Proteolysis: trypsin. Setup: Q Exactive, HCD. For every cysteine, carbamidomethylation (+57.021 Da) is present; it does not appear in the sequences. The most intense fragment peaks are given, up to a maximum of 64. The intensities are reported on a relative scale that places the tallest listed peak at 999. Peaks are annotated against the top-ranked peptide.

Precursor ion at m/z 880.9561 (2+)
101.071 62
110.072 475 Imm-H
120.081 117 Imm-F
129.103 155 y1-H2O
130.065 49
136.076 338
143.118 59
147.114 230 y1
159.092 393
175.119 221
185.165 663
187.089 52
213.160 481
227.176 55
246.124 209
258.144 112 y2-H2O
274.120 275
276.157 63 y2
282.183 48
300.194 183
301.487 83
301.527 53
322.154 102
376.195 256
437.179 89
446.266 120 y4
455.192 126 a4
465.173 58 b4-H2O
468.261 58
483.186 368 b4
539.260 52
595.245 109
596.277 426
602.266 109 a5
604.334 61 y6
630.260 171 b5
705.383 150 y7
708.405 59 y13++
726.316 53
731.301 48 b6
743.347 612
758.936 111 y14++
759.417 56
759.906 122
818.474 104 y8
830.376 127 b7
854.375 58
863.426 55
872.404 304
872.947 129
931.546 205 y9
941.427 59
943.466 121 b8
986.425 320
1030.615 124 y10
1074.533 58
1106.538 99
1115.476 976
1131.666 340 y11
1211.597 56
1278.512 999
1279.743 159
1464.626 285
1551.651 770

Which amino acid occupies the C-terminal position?
K, that is, lysine.

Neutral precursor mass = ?
The expression (m/z − 1.00728) × 2 evaluates to 1759.898 Da.

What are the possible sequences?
{"DETHFTVIITSAGLEK": "99%"}